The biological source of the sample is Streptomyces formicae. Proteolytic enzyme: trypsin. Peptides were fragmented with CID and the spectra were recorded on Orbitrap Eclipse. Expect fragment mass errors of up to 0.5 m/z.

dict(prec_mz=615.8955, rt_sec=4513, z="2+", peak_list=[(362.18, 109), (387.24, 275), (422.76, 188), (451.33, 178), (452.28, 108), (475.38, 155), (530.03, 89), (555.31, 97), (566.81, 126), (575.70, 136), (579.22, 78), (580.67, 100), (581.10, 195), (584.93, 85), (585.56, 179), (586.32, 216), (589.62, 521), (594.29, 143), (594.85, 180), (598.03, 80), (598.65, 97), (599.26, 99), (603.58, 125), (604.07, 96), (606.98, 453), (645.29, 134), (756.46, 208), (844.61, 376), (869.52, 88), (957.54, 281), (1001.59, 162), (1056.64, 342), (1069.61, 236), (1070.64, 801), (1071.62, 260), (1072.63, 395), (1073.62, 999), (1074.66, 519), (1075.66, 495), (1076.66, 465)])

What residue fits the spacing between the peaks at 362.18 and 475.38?
Gap: 113.20 | Match: leucine or isoleucine (L/I) | Residue mass: 113.08

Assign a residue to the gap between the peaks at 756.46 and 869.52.
They sit 113.06 apart, and that matches leucine or isoleucine (L/I) (residue mass 113.08).

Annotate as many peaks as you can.
b1 362.18, y3 387.24, b2 475.38, y6 586.32, prec-H2O 2+ 606.98, b4 645.29, y8 756.46, b7 844.61, y9 869.52, b8 957.54, b9 1056.64

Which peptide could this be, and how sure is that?
[+304.2071]-GLGIGAALVR 0.99